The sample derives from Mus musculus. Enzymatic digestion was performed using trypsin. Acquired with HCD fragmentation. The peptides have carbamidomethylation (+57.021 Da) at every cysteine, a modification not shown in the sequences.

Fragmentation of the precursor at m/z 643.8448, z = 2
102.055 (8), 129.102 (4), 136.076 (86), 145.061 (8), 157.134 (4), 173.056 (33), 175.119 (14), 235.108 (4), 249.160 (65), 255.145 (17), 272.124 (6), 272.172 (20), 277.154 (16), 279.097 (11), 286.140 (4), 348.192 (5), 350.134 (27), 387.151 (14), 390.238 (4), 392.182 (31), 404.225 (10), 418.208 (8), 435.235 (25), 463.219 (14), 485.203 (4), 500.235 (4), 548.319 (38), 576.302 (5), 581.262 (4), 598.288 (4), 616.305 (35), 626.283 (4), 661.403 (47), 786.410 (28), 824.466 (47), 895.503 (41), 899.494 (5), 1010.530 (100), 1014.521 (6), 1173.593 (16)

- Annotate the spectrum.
  * 136.08 = immonium Y
* 175.12 = y(1)
* 235.11 = AY internal
* 249.16 = a(2)
* 255.15 = y(2)-NH3
* 272.17 = y(2)
* 277.15 = b(2)
* 279.10 = YD internal
* 348.19 = AYI internal
* 350.13 = YDA internal
* 390.24 = YII internal
* 392.18 = b(3)
* 404.23 = y(6)-NH3++
* 418.21 = y(3)-NH3
* 435.24 = y(3)
* 463.22 = b(4)
* 548.32 = y(4)
* 598.29 = a(5)
* 626.28 = b(5)
* 661.40 = y(5)
* 824.47 = y(6)
* 895.50 = y(7)
* 1010.53 = y(8)
* 1173.59 = y(9)

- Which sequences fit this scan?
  {"LYDAYIIYPR": 0.99}

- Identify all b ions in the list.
  b2, b3, b4 and b5.

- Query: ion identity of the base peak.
  The signal at m/z 1010.530 is annotated y(8): the last 8 residues (DAYIIYPR), charge 1+.

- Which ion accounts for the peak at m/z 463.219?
  The annotation at m/z 463.219 is b(4), which stands for the first 4 residues (LYDA), charge 1+.

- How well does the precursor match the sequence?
  The calculated m/z is 643.8426, so the error is +3.4 ppm.